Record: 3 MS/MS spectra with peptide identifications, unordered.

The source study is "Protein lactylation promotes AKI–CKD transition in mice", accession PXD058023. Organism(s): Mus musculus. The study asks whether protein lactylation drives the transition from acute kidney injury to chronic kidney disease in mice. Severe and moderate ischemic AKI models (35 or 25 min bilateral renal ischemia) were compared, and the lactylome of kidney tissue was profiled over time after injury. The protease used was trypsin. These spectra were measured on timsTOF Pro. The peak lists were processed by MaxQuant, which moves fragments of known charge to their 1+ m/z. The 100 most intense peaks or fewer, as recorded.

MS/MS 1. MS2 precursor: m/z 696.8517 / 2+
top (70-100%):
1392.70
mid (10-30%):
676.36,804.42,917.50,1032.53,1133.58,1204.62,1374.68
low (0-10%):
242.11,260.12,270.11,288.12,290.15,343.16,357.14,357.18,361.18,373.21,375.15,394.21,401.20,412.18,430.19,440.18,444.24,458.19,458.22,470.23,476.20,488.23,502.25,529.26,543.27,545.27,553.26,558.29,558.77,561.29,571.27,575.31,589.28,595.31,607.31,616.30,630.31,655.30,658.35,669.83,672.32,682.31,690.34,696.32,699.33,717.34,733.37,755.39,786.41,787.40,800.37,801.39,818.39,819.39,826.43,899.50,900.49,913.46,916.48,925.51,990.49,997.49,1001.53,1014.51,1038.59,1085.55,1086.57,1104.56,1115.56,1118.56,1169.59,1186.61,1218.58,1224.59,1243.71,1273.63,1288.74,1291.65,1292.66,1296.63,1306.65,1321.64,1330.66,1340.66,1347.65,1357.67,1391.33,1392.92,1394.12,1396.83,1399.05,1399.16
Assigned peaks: 242.11: b3-H2O | 260.12: b3 | 270.11: ATD-H2O internal | 288.12: ATD internal | 290.15: y2 | 343.16: b4-H2O | 357.18: DLQ internal | 375.15: SATD internal | 401.20: K(hib)AD internal | 444.24: QTK(hib) internal | 458.19: b5-H2O | 458.22: TDLQ internal | 476.20: b5 | 502.25: TK(hib)AD internal | 558.29: y4-NH3 | 561.29: a6 | 571.27: b6-H2O | 575.31: y4 | 589.28: b6 | 658.35: y5-H2O | 676.36: y5 | 699.33: b7-H2O | 717.34: b7 | 786.41: y6-H2O | 787.40: y6-NH3 | 800.37: b8-H2O | 804.42: y6 | 818.39: b8 | 899.50: y7-H2O | 917.50: y7 | 1014.51: b9-H2O | 1032.53: b9 | 1085.55: b10-H2O | 1115.56: y9-H2O | 1133.58: y9 | 1186.61: y10-H2O | 1204.62: y10 | 1218.58: b11 | 1273.63: y11-H2O | 1291.65: y11 | 1292.66: y11 M+1 | 1392.70: prec
Proposed peptide: TSATDLQTK(hib)ADR - 90%
Explained intensity: 79%
Backbone bonds with an ion: 10 of 11
Protein match: 3'(2'),5'-bisphosphate nucleotidase 1 (Bpnt1, Q9Z0S1)
Residues: 41-52
Taxon: Mus musculus
Order not fixed by the main ion series: T4-D5

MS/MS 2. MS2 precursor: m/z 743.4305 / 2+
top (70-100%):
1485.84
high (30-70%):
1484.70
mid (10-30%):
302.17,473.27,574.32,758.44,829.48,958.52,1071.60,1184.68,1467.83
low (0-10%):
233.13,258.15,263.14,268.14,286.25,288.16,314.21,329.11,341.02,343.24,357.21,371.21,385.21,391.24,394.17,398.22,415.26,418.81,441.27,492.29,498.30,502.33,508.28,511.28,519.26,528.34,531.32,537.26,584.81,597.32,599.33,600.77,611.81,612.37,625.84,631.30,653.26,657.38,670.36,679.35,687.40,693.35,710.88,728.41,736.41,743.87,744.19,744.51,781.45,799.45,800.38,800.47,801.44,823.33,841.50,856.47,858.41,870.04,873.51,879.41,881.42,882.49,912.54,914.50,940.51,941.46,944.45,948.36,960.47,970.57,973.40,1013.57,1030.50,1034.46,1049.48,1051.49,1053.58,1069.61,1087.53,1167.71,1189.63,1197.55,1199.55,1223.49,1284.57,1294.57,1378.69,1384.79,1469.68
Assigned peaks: 302.17: b2 | 314.21: K(lac)L internal | 357.21: AAIT internal | 371.21: y7-NH3^2 | 385.21: LEAA internal | 398.22: b3-NH3 | 415.26: b3 | 473.27: y4 | 498.30: b9-H2O^2 | 528.34: b4 | 574.32: y5 | 657.38: b5 | 670.36: b12^2 | 687.40: y6 | 728.41: b6 | 758.44: y7 | 781.45: b7-H2O | 799.45: b7 | 829.48: y8 | 912.54: b8 | 940.51: y9-H2O | 958.52: y9 | 1013.57: b9 | 1053.58: y10-H2O | 1071.60: y10 | 1184.68: y11 | 1384.79: y12 | 1485.84: prec
Proposed peptide: TK(lac)LLEAAITPQTK - 90%
Explained intensity: 67%
Backbone bonds with an ion: 10 of 12
Protein match: Cystathionine gamma-lyase (Cth, Q8VCN5)
Residues: 139-151
Taxon: Mus musculus
Order not fixed by the main ion series: P10-T12

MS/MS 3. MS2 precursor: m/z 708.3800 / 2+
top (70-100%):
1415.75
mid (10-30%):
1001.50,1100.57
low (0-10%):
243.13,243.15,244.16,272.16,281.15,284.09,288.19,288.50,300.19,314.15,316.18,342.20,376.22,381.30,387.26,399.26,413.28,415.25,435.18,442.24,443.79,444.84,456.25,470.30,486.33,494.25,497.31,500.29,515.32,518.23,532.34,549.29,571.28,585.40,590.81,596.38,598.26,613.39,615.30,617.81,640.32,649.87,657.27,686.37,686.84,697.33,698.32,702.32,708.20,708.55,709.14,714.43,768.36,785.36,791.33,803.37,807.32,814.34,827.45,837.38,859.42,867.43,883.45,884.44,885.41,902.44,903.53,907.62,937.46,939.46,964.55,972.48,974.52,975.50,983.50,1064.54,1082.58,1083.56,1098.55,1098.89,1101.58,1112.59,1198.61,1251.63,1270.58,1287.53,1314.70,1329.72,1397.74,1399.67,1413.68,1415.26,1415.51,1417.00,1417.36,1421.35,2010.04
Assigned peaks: 288.19: a2 | 300.19: VVT internal | 316.18: b2 | 387.26: a3 | 399.26: VVVT internal | 413.28: K(hib)VV internal | 415.25: b3 | 442.24: y4 | 571.28: y5 | 585.40: a5 | 590.81: b10-H2O^2 | 613.39: b5 | 702.32: y6 | 785.36: y7-H2O | 803.37: y7 | 885.41: y8-NH3 | 902.44: y8 | 974.52: b8 | 983.50: y9-H2O | 1001.50: y9 | 1100.57: y10 | 1101.58: y10 M+1 | 1198.61: b10 | 1251.63: b11-H2O | 1314.70: y11 | 1415.75: prec
Proposed peptide: TK(hib)VVVTMEHSAK - 90%
Explained intensity: 90%
Backbone bonds with an ion: 9 of 11
Protein match: Succinyl-CoA:3-ketoacid coenzyme A transferase 1, mitochondrial (Oxct1, Q9D0K2)
Residues: 435-446
Taxon: Mus musculus
Order not fixed by the main ion series: H9-S10, A11-K12